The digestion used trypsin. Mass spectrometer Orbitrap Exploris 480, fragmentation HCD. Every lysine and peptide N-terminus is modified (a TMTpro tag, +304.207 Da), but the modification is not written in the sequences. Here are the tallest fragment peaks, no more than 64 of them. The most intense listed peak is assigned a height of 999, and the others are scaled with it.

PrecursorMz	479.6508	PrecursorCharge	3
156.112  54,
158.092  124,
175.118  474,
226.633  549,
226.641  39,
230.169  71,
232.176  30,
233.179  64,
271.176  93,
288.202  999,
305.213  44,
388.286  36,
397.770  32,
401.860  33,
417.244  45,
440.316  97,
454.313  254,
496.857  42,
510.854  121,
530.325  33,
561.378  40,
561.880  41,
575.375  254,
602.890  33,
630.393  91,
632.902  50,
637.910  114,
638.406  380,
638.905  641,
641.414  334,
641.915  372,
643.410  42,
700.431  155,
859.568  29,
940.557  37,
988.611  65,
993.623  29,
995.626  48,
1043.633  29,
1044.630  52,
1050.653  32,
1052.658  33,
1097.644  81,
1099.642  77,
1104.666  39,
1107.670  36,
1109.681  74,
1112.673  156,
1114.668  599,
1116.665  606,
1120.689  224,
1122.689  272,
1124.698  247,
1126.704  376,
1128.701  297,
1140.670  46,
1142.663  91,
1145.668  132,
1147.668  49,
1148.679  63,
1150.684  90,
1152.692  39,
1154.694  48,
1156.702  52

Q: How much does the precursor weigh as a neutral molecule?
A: Using (m/z − 1.00728) × 3, the mass is 1435.931 Da.

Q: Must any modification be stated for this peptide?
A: The answer is no.

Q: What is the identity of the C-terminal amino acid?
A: Arginine, symbol R.

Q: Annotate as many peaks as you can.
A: 175.12 is y1, 288.20 is y2, 417.24 is y3, 530.33 is y4, 643.41 is y5, 700.43 is y6, 397.77 is b2++, 454.31 is b3++, 510.85 is b4++, 575.38 is b5++, 158.09 is y1-NH3, 271.18 is y2-NH3, 305.21 is cleaved tag

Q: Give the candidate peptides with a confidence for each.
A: KGLLELR
Chance of being right: 99%
Other contenders: nothing close

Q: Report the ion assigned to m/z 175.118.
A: m/z 175.118 = y1; the last residue (R), charge 1+.

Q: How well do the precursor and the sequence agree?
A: The error is -4.6 ppm, given a calculated m/z of 479.6530.

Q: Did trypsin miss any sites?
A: 1 altogether: after K1.